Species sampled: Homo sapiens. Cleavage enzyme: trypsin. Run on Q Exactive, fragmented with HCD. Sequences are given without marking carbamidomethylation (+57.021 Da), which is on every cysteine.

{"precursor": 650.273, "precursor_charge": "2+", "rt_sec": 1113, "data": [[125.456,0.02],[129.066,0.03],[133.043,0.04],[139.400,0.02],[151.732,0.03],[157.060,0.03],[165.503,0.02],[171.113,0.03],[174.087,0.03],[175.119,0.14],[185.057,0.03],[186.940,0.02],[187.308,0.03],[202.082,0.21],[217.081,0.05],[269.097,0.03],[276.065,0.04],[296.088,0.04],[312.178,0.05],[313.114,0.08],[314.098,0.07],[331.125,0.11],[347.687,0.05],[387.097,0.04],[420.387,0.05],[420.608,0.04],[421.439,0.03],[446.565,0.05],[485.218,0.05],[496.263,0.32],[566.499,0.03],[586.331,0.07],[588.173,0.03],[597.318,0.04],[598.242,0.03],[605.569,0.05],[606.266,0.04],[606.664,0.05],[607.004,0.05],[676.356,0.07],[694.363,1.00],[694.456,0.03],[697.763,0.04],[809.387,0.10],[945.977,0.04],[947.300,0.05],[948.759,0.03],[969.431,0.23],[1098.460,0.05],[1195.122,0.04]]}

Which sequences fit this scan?
NSECDPTPSHR
Chance of being right: 0.99

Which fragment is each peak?
133.043 (immonium C(cam)), 174.087 (a2), 175.119 (y1), 185.057 (b2-NH3), 202.082 (b2), 217.081 (int. SE), 276.065 (int. CD), 312.178 (y2), 313.114 (b3-H2O), 314.098 (b3-NH3), 331.125 (b3), 347.687 (y6²⁺), 485.218 (y8²⁺), 496.263 (y4), 588.173 (b5-H2O), 597.318 (y5), 676.356 (y6-H2O), 694.363 (y6), 809.387 (y7), 969.431 (y8), 1098.460 (y9)

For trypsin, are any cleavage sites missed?
None.

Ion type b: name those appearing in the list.
b2 and b3.

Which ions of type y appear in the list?
y1, y2, y4, y5, y6, y7, y8 and y9.

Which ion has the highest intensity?
Ion: y6. m/z: 694.363. Corresponds to the last 6 residues (PTPSHR), charge 1+.